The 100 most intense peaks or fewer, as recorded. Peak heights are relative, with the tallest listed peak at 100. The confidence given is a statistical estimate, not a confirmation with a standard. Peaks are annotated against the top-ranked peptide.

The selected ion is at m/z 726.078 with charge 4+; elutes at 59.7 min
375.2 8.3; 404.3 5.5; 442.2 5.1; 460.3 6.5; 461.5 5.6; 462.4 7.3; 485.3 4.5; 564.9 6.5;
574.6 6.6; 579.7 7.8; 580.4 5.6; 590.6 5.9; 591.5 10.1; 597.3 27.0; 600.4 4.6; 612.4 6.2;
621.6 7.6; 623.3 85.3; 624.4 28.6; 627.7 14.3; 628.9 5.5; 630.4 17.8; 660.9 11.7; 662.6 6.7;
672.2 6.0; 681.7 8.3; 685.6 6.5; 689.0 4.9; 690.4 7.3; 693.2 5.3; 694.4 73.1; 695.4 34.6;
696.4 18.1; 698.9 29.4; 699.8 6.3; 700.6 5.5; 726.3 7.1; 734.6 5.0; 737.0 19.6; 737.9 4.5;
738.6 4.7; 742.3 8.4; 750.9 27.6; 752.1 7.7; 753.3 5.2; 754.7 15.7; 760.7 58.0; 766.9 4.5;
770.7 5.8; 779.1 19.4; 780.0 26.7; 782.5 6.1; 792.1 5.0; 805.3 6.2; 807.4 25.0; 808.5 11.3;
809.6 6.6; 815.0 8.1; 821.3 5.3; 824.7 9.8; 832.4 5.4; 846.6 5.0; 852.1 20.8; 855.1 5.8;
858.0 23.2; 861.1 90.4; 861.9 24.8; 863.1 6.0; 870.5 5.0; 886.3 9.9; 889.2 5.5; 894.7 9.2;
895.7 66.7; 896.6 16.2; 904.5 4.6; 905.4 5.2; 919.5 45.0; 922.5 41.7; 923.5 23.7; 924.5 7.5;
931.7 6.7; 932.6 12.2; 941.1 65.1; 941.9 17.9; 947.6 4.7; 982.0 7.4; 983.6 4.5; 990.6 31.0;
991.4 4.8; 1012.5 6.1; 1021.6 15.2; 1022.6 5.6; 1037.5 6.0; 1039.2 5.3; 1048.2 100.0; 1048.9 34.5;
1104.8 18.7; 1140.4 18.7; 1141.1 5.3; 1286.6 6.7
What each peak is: 1048.2 = b17^2 | 861.1 = b14^2 | 623.3 = b5 or y5 | 694.4 = y6 | 895.7 = b22^3 | 941.1 = b15^2 | 760.7 = y19^3 or b19^3 | 919.5 = b23^3 | 922.5 = y8 | 695.4 = y6 13C | 990.6 = b16^2 | 750.9 = b12^2 | 807.4 = y7 | 858.0 = b21^3 | 737.0 = b18^3 | 1104.8 = b18^2 | 1140.4 = y19^2 or b19^2 | 1021.6 = y9 | 627.7 = b15^3 | 808.5 = y7 13C | 591.5 = y10^2 | 815.0 = b20^3 | 460.3 = y4 | 1022.6 = y9 13C | 904.5 = y8-H2O
Peptide candidates:
1) N[Deamidated]HEQLEGNERYEGYC[Carbamidomethyl]VDLAYEIAK (50%)
2) NHEQLEGN[Deamidated]ERYEGYC[Carbamidomethyl]VDLAYEIAK (25%)
3) NHEQ[Deamidated]LEGNERYEGYC[Carbamidomethyl]VDLAYEIAK (10%)
Measured neutral mass: 2900.283 Da

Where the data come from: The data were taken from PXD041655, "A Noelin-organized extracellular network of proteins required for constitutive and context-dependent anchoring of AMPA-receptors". Species in the dataset: Mus musculus and Rattus norvegicus. Protease for the digest: trypsin. Tandem mass spectra were obtained by CID. Fragment tolerance: 0.5 m/z.